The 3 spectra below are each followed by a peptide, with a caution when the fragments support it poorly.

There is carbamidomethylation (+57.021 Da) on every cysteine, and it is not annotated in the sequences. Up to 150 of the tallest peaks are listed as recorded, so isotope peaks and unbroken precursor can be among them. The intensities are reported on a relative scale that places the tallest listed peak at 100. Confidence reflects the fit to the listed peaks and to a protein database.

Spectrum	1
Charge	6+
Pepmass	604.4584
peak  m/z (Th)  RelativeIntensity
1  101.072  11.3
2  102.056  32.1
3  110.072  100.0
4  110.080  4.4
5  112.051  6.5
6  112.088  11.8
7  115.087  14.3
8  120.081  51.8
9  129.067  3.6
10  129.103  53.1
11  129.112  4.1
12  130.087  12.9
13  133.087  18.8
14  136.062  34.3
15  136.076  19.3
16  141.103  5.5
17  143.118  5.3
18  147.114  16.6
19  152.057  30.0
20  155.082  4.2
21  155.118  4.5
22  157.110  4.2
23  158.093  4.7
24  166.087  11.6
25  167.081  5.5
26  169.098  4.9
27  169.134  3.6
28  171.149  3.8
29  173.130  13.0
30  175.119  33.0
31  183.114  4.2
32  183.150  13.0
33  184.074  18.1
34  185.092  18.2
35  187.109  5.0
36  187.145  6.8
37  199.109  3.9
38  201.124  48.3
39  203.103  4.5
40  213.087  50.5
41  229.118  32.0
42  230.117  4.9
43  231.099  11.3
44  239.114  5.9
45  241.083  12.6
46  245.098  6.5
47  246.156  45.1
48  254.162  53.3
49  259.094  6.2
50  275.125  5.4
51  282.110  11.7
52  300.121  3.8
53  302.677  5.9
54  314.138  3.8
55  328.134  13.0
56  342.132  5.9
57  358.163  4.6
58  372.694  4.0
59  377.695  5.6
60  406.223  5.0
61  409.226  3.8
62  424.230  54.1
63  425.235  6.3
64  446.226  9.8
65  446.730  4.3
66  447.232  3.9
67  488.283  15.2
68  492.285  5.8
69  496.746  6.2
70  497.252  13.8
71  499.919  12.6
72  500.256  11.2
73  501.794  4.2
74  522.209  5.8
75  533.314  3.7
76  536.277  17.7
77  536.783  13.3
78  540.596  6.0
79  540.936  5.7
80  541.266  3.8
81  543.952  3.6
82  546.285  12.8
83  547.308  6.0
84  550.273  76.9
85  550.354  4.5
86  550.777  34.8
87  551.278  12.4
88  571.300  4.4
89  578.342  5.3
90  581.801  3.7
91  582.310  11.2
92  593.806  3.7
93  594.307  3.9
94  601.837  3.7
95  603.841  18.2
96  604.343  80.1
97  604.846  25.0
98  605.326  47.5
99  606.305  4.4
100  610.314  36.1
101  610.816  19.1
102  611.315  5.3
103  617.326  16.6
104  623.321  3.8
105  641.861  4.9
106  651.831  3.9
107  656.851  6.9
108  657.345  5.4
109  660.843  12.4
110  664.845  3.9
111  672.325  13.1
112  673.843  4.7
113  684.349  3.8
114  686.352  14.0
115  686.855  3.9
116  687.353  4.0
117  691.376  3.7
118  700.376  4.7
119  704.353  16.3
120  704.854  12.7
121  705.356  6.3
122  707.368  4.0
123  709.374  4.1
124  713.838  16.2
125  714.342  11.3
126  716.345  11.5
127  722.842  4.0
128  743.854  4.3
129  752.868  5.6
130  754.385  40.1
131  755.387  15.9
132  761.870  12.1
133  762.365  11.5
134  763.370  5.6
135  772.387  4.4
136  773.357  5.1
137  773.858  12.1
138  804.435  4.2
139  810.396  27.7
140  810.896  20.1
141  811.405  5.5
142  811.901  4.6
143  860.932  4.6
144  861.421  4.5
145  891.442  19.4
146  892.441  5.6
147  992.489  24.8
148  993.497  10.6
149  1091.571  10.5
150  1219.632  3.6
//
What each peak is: [(175.12, "y1 +R"), (246.16, "y2 +A"), (488.28, "y4 +IE"), (617.33, "y5 +E"), (754.39, "y6 +H"), (377.70, "y6^2+"), (891.44, "y7 +H"), (446.23, "y7^2+"), (992.49, "y8 +T"), (496.75, "y8^2+"), (1091.57, "y9 +V"), (546.29, "y9^2+"), (581.80, "y10^2+ +A"), (1219.63, "y11 +G"), (610.31, "y11^2+"), (660.84, "y12^2+ +T"), (704.35, "y13^2+ +S"), (761.87, "y14^2+ +D"), (810.40, "y15^2+ +P"), (540.60, "y15^3+"), (860.93, "y16^2+ +T"), (254.16, "b2 +RP"), (522.21, "b4 +ST(+79.97)"), (550.27, "b10^2+"), (672.33, "b12^2+ +PM(+15.99)"), (722.84, "b13^2+ +T"), (772.39, "b14^2+ +V"), (157.11, "y1-18"), (158.09, "y1-17"), (651.83, "y12-18^2+"), (752.87, "y14-18^2+"), (424.23, "b4-98"), (623.32, "b12-98^2+"), (673.84, "b13-98^2+"), (713.84, "b13-18^2+"), (129.11, "a1"), (101.07, "internal-GA-28"), (129.07, "internal-GA"), (155.08, "internal-PG"), (167.08, "internal-PS-18"), (173.13, "internal-TV-28"), (183.11, "internal-TV-18"), (185.09, "internal-PS"), (199.11, "internal-TP"), (201.12, "internal-TV"), (203.10, "internal-ET-28"), (213.09, "internal-PD"), (229.12, "internal-VE"), (231.10, "internal-ET"), (239.11, "internal-TH"), (241.08, "internal-EE-18"), (245.10, "internal-PM(+15.99)"), (259.09, "internal-EE"), (275.13, "internal-HH"), (282.11, "internal-PDS-18"), (300.12, "internal-PDS"), (314.14, "internal-TPD"), (358.16, "internal-VEE"), (578.34, "internal-PGGRPI"), (102.06, "imm(E)"), (110.07, "imm(H)"), (112.09, "imm(R-17)"), (425.24, "b4-98 isotope"), (446.73, "y7^2+ isotope"), (447.23, "y7^2+ 2nd isotope"), (497.25, "y8^2+ isotope"), (550.78, "b10^2+ isotope"), (551.28, "b10^2+ 2nd isotope"), (610.82, "y11^2+ isotope"), (611.32, "y11^2+ 2nd isotope"), (704.85, "y13^2+ isotope"), (705.36, "y13^2+ 2nd isotope"), (714.34, "b13-18^2+ isotope"), (755.39, "y6 isotope"), (762.37, "y14^2+ isotope"), (810.90, "y15^2+ isotope"), (811.41, "y15^2+ 2nd isotope"), (811.90, "y15^2+ 3rd isotope"), (892.44, "y7 isotope"), (993.50, "y8 isotope")]
Potential peptides: {"RPST(+79.97)PGGRPIPM(+15.99)TVVEETPDSTGAVTHHEIEAR isolated at M+1": "toss-up, 55%", "RPS(+79.97)TPGGRPIPM(+15.99)TVVEETPDSTGAVTHHEIEAR isolated at M+1": "toss-up, 45%"}
Too few site-determining ions to place the modification firmly.
From protein: Uncharacterized protein (NCU02809, Q7SEK5)
Position in protein: 101-133
Measured neutral mass: 3620.707 Da (M+1 peak)

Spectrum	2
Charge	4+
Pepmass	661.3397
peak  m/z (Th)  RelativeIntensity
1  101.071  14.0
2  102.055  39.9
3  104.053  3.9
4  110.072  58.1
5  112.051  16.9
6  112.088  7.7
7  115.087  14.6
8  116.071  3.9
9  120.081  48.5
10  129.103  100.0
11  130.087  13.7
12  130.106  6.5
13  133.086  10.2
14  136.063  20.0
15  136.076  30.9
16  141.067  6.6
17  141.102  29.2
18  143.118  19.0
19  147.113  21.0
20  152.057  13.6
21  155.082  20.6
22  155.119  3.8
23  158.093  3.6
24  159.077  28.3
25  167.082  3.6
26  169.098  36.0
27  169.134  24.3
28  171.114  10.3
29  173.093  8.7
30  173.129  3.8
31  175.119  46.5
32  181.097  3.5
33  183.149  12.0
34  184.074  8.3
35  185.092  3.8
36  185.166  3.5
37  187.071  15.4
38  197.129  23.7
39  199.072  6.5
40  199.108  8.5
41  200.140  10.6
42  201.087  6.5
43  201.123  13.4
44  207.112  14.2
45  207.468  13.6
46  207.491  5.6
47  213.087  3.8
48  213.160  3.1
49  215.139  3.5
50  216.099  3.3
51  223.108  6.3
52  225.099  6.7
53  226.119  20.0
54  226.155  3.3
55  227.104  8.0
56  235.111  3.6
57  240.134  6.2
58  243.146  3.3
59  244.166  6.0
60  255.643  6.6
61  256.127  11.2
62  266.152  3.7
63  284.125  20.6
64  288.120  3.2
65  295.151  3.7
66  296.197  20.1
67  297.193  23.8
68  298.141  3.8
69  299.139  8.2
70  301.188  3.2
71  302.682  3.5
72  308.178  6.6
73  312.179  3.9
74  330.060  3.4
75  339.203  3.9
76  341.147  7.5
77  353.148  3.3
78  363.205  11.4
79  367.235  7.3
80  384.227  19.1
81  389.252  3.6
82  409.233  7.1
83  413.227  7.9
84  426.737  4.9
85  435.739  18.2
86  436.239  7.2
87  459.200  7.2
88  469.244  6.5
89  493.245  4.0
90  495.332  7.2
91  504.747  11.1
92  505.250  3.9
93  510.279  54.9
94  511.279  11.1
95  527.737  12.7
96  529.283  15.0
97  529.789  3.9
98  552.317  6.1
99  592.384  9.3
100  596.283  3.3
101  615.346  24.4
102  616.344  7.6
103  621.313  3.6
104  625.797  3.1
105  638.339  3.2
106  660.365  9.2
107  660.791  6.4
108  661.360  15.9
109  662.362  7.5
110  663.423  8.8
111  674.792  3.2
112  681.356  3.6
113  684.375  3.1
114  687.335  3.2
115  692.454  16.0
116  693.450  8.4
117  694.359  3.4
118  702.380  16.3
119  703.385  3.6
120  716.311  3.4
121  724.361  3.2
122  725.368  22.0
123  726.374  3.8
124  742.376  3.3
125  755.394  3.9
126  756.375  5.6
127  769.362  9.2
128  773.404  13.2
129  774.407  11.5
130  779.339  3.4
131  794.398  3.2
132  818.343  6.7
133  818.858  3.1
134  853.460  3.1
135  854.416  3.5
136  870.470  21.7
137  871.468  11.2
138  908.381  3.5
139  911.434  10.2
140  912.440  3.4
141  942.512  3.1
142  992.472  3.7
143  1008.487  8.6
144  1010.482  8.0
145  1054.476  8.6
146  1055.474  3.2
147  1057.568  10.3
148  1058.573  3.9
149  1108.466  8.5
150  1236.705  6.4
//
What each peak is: [(147.11, "y1 +K"), (389.25, "y3 +NK"), (615.35, "y5 +PE"), (308.18, "y5^2+"), (702.38, "y6 +S"), (870.47, "y8 +PA"), (435.74, "y8^2+"), (1236.71, "y12"), (301.19, "b3 +KTA"), (779.34, "b7"), (908.38, "b8 +E"), (1108.47, "b10 +AE"), (129.10, "y1-18"), (130.09, "y1-17"), (684.38, "y6-18"), (426.74, "y8-18^2+"), (384.23, "b4-98"), (552.32, "b6-98"), (681.36, "b7-98"), (1010.48, "b10-98"), (102.06, "imm(E)"), (130.11, "y1-18 isotope"), (436.24, "y8^2+ isotope"), (616.34, "y5 isotope"), (703.39, "y6 isotope"), (871.47, "y8 isotope")]
Potential peptides: {"KTAT(+79.97)PAEEAEPAKPVVAPASPENKK isolated at M+2": "likely, 70%", "KT(+79.97)ATPAEEAEPAKPVVAPASPENKK isolated at M+2": "long shot, 15%"}
Too few site-determining ions to place the modification firmly.
From protein: HMG box domain-containing protein (NCU03126, Q7SFW9)
Position in protein: 267-291
Measured neutral mass: 2641.330 Da (M+2 peak)

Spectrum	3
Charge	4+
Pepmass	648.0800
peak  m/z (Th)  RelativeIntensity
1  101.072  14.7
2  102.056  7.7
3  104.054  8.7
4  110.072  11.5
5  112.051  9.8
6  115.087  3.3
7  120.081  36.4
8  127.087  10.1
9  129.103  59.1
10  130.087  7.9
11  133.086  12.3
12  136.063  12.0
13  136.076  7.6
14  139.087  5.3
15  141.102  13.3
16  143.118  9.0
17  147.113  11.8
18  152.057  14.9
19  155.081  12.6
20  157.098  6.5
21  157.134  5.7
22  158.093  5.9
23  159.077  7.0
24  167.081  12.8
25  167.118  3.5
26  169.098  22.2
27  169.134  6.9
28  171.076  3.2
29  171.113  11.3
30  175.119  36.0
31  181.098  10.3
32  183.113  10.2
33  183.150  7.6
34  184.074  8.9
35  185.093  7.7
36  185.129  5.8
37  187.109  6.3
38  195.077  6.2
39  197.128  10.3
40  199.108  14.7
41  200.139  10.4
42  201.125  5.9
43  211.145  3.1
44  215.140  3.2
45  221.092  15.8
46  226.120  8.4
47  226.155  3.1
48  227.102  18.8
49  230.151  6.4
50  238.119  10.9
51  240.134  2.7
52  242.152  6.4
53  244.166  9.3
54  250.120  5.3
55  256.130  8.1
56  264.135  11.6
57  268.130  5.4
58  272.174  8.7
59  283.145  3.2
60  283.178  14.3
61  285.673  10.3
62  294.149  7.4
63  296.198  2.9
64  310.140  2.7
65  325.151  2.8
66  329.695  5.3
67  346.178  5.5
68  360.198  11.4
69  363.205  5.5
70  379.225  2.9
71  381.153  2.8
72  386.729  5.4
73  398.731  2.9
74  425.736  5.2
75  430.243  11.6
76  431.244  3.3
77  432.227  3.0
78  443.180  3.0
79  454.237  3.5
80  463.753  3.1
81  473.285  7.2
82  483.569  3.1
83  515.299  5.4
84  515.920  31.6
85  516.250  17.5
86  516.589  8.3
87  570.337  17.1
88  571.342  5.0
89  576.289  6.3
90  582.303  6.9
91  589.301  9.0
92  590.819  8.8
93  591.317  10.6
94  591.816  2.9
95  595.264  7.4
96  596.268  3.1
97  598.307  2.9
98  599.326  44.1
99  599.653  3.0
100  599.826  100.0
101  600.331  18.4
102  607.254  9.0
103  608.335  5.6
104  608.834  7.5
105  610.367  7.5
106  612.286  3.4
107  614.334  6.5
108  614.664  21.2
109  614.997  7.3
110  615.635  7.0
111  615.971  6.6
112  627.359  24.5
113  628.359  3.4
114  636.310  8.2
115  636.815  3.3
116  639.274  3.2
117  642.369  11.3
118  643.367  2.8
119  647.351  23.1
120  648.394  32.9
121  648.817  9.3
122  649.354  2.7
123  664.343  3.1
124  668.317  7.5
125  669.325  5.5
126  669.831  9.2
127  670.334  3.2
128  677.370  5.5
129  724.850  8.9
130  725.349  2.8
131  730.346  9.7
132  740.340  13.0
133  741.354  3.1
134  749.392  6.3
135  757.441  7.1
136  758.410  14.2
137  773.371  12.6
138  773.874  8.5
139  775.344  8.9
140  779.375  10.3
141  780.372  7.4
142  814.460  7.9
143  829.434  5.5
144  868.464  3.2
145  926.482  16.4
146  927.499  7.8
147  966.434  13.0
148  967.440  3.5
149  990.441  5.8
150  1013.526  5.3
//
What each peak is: [(175.12, "y1 +R"), (360.20, "y3 +AN"), (473.29, "y4 +I"), (570.34, "y5 +P"), (285.67, "y5^2+"), (627.36, "y6 +G"), (758.41, "y7 +M"), (829.43, "y8 +A"), (926.48, "y9 +P"), (463.75, "y9^2+"), (1013.53, "y10 +S"), (211.15, "b2 +LP"), (740.34, "b7"), (966.43, "b9 +PE"), (158.09, "y1-17"), (642.37, "b7-98"), (868.46, "b9-98"), (183.15, "a2"), (101.07, "imm(Q)"), (102.06, "imm(E)"), (104.05, "imm(M)"), (571.34, "y5 isotope"), (628.36, "y6 isotope"), (643.37, "b7-98 isotope"), (967.44, "b9 isotope")]
Potential peptides: {"LPS(+79.97)PPPAPEIQIGPTSPAMGPIANR isolated at M+1": "very likely, 90%"}
PTMs: phosphorylation on S3
Share of listed intensity explained: 17%
Cleavages seen: 12 of 24
From protein: Mob1 family protein (mob1-2, Q7S9M7)
Position in protein: 10-34
Measured neutral mass: 2588.291 Da (M+1 peak)

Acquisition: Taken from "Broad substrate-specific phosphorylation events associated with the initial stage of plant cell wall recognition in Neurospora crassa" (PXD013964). organism=Neurospora crassa. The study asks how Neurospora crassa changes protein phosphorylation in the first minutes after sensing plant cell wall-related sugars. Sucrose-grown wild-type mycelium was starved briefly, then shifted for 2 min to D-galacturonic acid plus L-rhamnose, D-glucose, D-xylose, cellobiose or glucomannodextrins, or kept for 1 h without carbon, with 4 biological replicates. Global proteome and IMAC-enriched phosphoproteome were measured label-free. The protease here was trypsin. What were the spectra measured on? Q Exactive.